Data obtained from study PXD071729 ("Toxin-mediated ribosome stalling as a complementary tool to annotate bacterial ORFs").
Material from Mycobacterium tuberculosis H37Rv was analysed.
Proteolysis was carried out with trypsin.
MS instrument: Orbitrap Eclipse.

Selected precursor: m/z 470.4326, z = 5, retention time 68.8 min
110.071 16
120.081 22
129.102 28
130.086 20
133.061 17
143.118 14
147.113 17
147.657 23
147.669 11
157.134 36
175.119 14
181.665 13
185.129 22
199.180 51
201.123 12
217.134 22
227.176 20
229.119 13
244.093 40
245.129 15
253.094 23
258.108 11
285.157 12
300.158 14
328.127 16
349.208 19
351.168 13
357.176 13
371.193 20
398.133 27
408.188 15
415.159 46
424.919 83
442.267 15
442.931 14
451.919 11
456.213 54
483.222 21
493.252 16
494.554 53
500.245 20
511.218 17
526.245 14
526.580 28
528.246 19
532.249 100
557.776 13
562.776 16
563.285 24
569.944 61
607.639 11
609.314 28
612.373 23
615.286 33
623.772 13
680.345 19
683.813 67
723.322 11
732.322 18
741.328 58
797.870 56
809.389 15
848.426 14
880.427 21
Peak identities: y(1) +K (147.113) | y(3) +TT (349.208) | y(7) (848.426) | y(8)(2+) +H (493.252) | y(9)(2+) +E (557.776) | y(10)(2+) +D (615.286) | y(11)(2+) +H (683.813) | y(11)(3+) (456.213) | y(12)(2+) +D (741.328) | y(12)(3+) (494.554) | y(13)(2+) +L (797.870) | y(13)(3+) (532.249) | y(14)(3+) +I (569.944) | y(15)(3+) +L (607.639) | b(2) +DQ (244.093) | b(4) +NG (415.159) | b(5) +L (528.246) | y(1)-18 (129.102) | y(1)-17 (130.086) | y(12)-18(2+) (732.322) | b(4)-17 (398.133) | b(5)-17 (511.218) | a(5) (500.245) | int. LL-28 (199.180) | int. LD-28 (201.123) | int. LL (227.176) | int. LD (229.119) | int. DH (253.094) | int. NGL (285.157) | imm. H (110.071)
Peptide: DQNGLLILDHDEHMRPDTTK
Reliability: 99%
Competing matches: none
PTMs: none; Formula: C98H158N30O35S; Theoretical neutral mass: 2347.1227 Da; Error: +1.7 ppm; Matched intensity: 59%; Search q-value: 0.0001; From protein: Putative acyltransferase Rv0859 (fadA, O53871); Measured neutral mass: 2347.127 Da; Residues whose order the peaks leave open: D1-Q2, N3-G4, M14-D17